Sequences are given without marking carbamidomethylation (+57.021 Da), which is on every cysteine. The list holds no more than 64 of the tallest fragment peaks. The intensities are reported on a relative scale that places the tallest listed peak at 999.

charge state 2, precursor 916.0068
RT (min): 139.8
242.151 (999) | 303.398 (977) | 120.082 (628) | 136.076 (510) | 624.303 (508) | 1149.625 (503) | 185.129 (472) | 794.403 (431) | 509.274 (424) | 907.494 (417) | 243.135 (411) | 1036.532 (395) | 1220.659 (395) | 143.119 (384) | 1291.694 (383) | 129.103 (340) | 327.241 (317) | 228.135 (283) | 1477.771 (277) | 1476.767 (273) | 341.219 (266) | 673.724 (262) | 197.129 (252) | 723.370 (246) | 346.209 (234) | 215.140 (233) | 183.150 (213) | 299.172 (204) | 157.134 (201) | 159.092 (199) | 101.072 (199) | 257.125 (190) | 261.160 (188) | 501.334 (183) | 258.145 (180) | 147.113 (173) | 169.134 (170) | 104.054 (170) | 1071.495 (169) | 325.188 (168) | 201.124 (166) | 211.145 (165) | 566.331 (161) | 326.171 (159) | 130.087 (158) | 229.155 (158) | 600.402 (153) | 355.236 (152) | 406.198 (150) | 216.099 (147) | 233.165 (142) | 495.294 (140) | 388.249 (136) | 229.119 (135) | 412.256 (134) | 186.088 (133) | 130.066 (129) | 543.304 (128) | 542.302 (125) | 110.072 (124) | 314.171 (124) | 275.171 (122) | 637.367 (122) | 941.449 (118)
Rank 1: ALGIGQAALELAVDYAQK, 99%
Calculated monoisotopic mass: 1829.9887 Da
Share of listed intensity explained: 61%
Bonds covered: 16 of 17
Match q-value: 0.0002
Interpreted peaks: 101.07 = imm. Q; 129.10 = y1-H2O; 130.09 = y1-NH3; 136.08 = imm. Y; 147.11 = y1; 157.13 = a2; 185.13 = b2; 186.09 = int(GQ); 215.14 = int(LE-CO); 228.14 = int(GIG); 242.15 = b3; 243.14 = int(LE); 257.13 = int(GQA); 258.15 = y2-NH3; 275.17 = y2; 299.17 = int(IGQ); 314.17 = int(ALE); 327.24 = a4; 341.22 = int(LGIG); 346.21 = y3; 355.24 = b4; 412.26 = b5; 509.27 = y4; 624.30 = y5; 723.37 = y6; 794.40 = y7; 907.49 = y8; 1036.53 = y9; 1149.63 = y10; 1220.66 = y11; 1291.69 = y12; 1476.77 = y14; 1477.77 = y14 isotope

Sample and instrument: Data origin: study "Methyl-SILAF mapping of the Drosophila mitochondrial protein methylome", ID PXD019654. Source species: Drosophila melanogaster. Digested with trypsin. The data were collected using HCD fragmentation.